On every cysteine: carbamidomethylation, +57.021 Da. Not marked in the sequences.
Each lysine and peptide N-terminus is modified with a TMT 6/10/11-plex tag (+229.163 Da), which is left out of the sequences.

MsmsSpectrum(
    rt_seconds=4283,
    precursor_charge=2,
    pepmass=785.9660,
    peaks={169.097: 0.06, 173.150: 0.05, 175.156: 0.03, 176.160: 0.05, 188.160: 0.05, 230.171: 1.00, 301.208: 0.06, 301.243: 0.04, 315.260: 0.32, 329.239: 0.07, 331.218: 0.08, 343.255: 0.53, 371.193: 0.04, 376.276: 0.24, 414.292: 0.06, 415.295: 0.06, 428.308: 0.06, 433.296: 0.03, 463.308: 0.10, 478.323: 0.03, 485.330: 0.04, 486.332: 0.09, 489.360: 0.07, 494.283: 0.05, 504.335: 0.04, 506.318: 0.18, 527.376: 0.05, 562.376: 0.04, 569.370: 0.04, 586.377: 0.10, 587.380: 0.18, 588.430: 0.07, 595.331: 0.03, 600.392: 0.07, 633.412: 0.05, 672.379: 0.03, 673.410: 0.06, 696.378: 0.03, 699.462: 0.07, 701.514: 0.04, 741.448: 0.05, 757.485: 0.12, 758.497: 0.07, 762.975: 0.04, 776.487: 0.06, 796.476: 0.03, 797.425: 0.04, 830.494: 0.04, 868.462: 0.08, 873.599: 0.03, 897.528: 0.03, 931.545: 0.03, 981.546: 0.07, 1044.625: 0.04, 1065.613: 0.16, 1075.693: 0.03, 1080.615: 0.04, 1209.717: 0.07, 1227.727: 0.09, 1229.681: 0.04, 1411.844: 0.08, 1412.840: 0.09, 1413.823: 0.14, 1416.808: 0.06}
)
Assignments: [(376.276, "y1 +K"), (463.308, "y2 +S"), (562.376, "y3 +V"), (633.412, "y4 +A"), (796.476, "y5 +Y"), (897.528, "y6 +T"), (1065.613, "y8 +PA"), (343.255, "b1 +L"), (506.318, "b2 +Y"), (315.260, "a1"), (478.323, "a2"), (230.171, "whole tag")]
Peptide: LYPATYAVSK
Certainty: 99%
Runners-up: none
Modifications: only the fixed ones
Elemental formula: C69[13C]8H121N13[15N]2O19
Theoretical neutral mass: 1569.9172 Da
Matched intensity: 47%
Observed mass: 1569.917 Da
Residues the ladder does not order: P3-A4

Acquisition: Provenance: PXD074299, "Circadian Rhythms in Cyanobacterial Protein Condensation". Organism(s): Synechococcus elongatus PCC 7942 = FACHB-805. Recorded for this sample: strain: PCC 7942; time: dusk; extract: soluble supernatant fraction. Protein digestion was performed with trypsin. Peptides were fragmented with HCD and the spectra were recorded on Orbitrap Fusion Lumos.